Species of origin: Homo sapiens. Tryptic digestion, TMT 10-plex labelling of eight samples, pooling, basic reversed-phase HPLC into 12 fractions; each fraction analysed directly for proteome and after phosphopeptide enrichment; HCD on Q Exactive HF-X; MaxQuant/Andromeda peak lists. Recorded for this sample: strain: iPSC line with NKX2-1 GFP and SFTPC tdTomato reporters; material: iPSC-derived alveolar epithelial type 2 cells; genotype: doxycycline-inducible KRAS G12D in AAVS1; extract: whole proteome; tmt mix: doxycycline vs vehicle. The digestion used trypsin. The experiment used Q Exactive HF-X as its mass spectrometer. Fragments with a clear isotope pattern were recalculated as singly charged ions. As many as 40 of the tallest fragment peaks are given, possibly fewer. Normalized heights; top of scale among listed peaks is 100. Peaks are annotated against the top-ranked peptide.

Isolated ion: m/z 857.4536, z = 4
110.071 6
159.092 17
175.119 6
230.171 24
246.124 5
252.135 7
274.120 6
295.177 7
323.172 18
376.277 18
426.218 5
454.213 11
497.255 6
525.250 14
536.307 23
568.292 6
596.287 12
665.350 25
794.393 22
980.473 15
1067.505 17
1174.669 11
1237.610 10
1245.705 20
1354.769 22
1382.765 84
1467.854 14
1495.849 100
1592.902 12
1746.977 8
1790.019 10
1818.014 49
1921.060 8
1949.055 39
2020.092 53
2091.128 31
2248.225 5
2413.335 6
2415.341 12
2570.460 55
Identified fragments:
ion	m/z
y1 +K(+229.16)	376.277
y2 +C(+57.02)	536.307
y3 +E	665.350
y4 +E	794.393
y5 +W	980.473
y6 +S	1067.505
y8 +GL	1237.610
b6	1174.669
b7 +A	1245.705
b8 +H	1382.765
b9 +L	1495.849
b10 +P	1592.902
b12 +PG	1746.977
b13 +A	1818.014
b14 +M	1949.055
b15 +A	2020.092
b16 +A	2091.128
y6-H2O²⁺	525.250
a8	1354.769
a9	1467.854
a13	1790.019
a14	1921.060
SW-CO internal	246.124
PPG internal	252.135
SW internal	274.120
PPGA internal	323.172
PPGAM internal	454.213
immonium H	110.071
immonium W	159.092
tag ion	230.171
Proposed peptide: (+229.16)-GQC(+57.02)IK(+229.16)EAHLPPGAMAAVGLSWEEC(+57.02)K(+229.16) (confidence 99%)
Mods: a TMT 6/10/11-plex tag on the N-terminus, carbamidomethylation on C3, a TMT 6/10/11-plex tag on K5, carbamidomethylation on C24 and a TMT 6/10/11-plex tag on K25 | Molecular formula: C142[13C]12H247N36[15N]3O42S3 | Precursor error: -0.4 ppm | Intensity explained: 85% | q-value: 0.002